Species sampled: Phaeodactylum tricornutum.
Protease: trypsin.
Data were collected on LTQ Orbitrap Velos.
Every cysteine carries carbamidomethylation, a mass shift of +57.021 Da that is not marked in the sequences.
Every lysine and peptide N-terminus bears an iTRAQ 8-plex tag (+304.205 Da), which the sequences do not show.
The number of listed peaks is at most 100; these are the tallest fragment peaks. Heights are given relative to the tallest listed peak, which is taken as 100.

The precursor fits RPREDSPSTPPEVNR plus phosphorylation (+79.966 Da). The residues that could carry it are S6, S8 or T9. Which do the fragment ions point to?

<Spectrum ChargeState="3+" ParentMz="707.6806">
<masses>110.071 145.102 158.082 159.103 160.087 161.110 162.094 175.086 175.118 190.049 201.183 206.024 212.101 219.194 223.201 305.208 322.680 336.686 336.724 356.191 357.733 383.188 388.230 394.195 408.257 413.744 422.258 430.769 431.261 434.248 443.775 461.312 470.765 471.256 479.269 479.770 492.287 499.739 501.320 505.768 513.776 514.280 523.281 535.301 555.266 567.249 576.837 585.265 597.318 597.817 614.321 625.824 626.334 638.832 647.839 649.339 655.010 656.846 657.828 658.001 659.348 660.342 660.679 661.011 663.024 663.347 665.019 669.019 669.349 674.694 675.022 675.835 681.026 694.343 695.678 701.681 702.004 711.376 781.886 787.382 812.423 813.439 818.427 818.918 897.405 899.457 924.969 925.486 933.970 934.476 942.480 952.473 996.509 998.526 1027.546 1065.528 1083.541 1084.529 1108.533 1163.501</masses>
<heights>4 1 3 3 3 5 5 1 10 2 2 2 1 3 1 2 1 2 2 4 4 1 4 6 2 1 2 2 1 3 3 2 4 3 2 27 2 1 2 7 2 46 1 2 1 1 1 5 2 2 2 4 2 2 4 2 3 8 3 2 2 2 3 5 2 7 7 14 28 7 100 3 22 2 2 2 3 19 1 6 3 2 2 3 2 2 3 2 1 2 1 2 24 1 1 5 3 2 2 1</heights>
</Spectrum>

y8 at 899.457 and y9 at 996.509 will fit S6 but will not fit S8. y7 at 812.423, y8 at 899.457 and y9 at 996.509 can be matched with the modification on S6, but not with it on T9. The modification is assigned to S6: RPREDS(+79.97)PSTPPEVNR.

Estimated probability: 0.99
Peaks accounted for: 175.12 = y1; 356.19 = y6 2+; 357.73 = b3 2+; 383.19 = internal-PSTP; 388.23 = y3; 413.74 = b4-NH3 2+; 422.26 = b4 2+; 461.31 = b1; 470.77 = b5-H2O 2+; 471.26 = b5-NH3 2+; 479.77 = b5 2+; 514.28 = b6-H3PO4 2+; 614.32 = y5; 656.85 = b9-H3PO4 2+; 675.02 = precursor-H3PO4 3+; 694.34 = y6-NH3; 701.68 = precursor-H2O 3+; 702.00 = precursor-NH3 3+; 711.38 = y6; 781.89 = y14-H3PO4 2+; 812.42 = y7; 818.43 = b12-H3PO4 2+; 899.46 = y8; 924.97 = b14-H3PO4 2+; 996.51 = y9; 1027.55 = b6-H3PO4; 1065.53 = y10-H3PO4; 1163.50 = y10